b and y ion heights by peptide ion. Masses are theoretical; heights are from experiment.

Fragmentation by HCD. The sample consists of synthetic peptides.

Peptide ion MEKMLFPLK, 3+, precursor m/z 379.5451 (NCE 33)
147.113|58 <y1>
179.128|15 <y3^2>
252.663|2 <y4^2>
260.197|43 <y2>
261.090|9 <b2>
357.250|100 <y3>
389.185|15 <b3>
438.772|2 <y7^2>
504.318|25 <y4>
520.226|21 <b4>
617.402|6 <y5>
633.310|11 <b5>
748.443|11 <y6>
780.378|2 <b6>

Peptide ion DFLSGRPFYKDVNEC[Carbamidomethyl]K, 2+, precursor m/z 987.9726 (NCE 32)
147.113|9 <y1>
263.103|57 <b2>
307.143|100 <y2>
376.187|13 <b3>
436.186|20 <y3>
463.219|6 <b4>
550.229|41 <y4>
649.297|39 <y5>
650.306|18 <y10^2>
663.828|14 <b11^2>
676.341|46 <b6>
713.362|4 <b12^2>
764.324|21 <y6>
770.383|6 <b13^2>
800.383|6 <y13^2>
834.904|11 <b14^2>
856.925|8 <y14^2>
892.419|13 <y7>
914.920|9 <b15^2>
920.462|16 <b8>
930.459|38 <y15^2>
1083.526|23 <b9>
1211.621|29 <b10>
1299.604|16 <y10>
1326.648|77 <b11>
1425.716|18 <b12>
1539.759|17 <b13>
1599.758|5 <y13>
1668.802|17 <b14>

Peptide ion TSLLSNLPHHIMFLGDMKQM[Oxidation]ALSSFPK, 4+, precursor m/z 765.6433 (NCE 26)
147.113|6 <y1>
189.087|29 <b2>
244.166|27 <y2>
302.171|32 <b3>
391.234|3 <y3>
415.255|12 <b4>
502.287|2 <b5>
512.760|3 <y9^2>
550.796|4 <b10^2>
565.298|5 <y5>
607.338|3 <b11^2>
616.330|3 <b6>
642.328|28 <y11^2>
672.858|6 <b12^2>
678.382|4 <y6>
699.682|3 <y18^3>
728.352|17 <y13^2>
745.369|13 <y19^3>
746.392|8 <b13^2>
777.720|36 <y20^3>
784.894|8 <y14^2>
815.414|10 <y21^3>
832.425|5 <b22^3>
853.429|18 <y22^3>
858.428|11 <y15^2>
861.436|17 <b23^3>
882.439|100 <y23^3>
888.959|4 <b16^2>
896.455|7 <y8>
920.134|74 <y24^3>
923.949|10 <y16^2>
957.829|30 <y25^3>
980.491|6 <y17^2>
1018.526|9 <b18^2>
1024.513|6 <y9>
1049.020|7 <y18^2>
1166.076|8 <y20^2>

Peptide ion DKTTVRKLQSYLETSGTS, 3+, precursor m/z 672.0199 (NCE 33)
106.050|100 <y1>
173.092|4 <b3^2>
207.098|95 <y2>
244.129|56 <b2>
264.119|13 <y3>
345.177|28 <b3>
446.225|10 <b4>
452.199|5 <y5>
471.790|12 <b8^2>
535.819|16 <b9^2>
545.293|9 <b5>
579.336|13 <b10^2>
660.867|54 <b11^2>
701.394|9 <b6>
717.409|67 <b12^2>
781.930|97 <b13^2>
784.918|7 <y14^2>
829.489|12 <b7>
832.454|67 <b14^2>
875.970|47 <b15^2>
904.481|84 <b16^2>
955.005|12 <b17^2>

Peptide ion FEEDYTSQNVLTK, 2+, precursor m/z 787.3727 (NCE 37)
147.113|26 <y1>
248.160|48 <y2>
277.118|100 <b2>
361.245|46 <y3>
406.161|11 <b3>
460.313|18 <y4>
521.188|13 <b4>
574.356|22 <y5>
702.414|11 <y6>
785.299|2 <b6>
789.446|36 <y7>
890.494|33 <y8>
1053.557|15 <y9>
1168.584|11 <y10>
1297.627|9 <y11>

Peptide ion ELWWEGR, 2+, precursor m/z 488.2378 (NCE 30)
175.119|6 <y1>
232.140|32 <y2>
243.134|8 <b2>
274.135|1 <y4^2>
361.183|47 <y3>
367.174|9 <y5^2>
423.716|1 <y6^2>
429.213|2 <b3>
547.262|100 <y4>
733.342|75 <y5>
846.426|2 <y6>

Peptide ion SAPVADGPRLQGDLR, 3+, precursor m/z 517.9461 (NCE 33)
159.076|15 <b2>
175.119|8 <y1>
256.129|3 <b3>
288.203|79 <y2>
351.201|1 <y6^2>
355.198|1 <b4>
426.235|1 <b5>
429.251|4 <y7^2>
460.251|2 <y4>
477.778|3 <y8^2>
482.764|1 <b10^2>
506.288|56 <y9^2>
563.802|12 <y10^2>
588.310|2 <y5>
599.320|100 <y11^2>
648.855|42 <y12^2>
689.360|2 <b14^2>
697.381|45 <y13^2>

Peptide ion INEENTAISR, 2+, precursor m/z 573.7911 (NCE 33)
175.119|11 <y1>
228.134|42 <b2>
262.151|29 <y2>
357.177|14 <b3>
375.235|21 <y3>
446.272|30 <y4>
486.219|3 <b4>
517.249|2 <y9^2>
547.320|35 <y5>
661.363|78 <y6>
790.405|62 <y7>
919.448|100 <y8>
1033.491|60 <y9>

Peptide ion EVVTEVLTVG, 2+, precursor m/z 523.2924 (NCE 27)
175.108|100 <y2>
229.118|65 <b2>
276.155|20 <y3>
389.239|18 <y4>
558.277|36 <b5>
657.345|57 <b6>
770.429|28 <b7>
871.477|19 <b8>

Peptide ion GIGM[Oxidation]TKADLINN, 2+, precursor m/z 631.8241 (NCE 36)
133.061|97 <y1>
171.113|24 <b2>
228.134|39 <b3>
247.104|100 <y2>
360.188|4 <y3>
375.170|14 <b4>
452.234|7 <b9^2>
476.217|9 <b5>
604.312|9 <b6>
675.349|12 <b7>
787.431|4 <y7>
790.376|53 <b8>
888.479|6 <y8>
903.460|87 <b9>
1016.544|17 <b10>
1092.535|5 <y10>

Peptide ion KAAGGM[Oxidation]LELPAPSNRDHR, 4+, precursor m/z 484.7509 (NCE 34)
110.071|23 <imm. H>
175.119|54 <y1>
200.139|4 <b2>
266.631|11 <b6^2>
271.176|2 <b3>
294.483|3 <y7^3>
312.178|100 <y2>
323.173|4 <b7^2>
350.513|8 <y9^3>
385.219|18 <b5>
387.694|5 <b8^2>
427.205|4 <y3>
441.220|29 <y7^2>
476.739|9 <y8^2>
525.265|97 <y9^2>
532.255|33 <b6>
542.275|3 <b16^3>
581.807|19 <y10^2>
603.300|8 <y17^3>
645.339|24 <b7>
646.329|12 <y11^2>
702.871|3 <y12^2>
774.381|27 <b8>
887.466|2 <b9>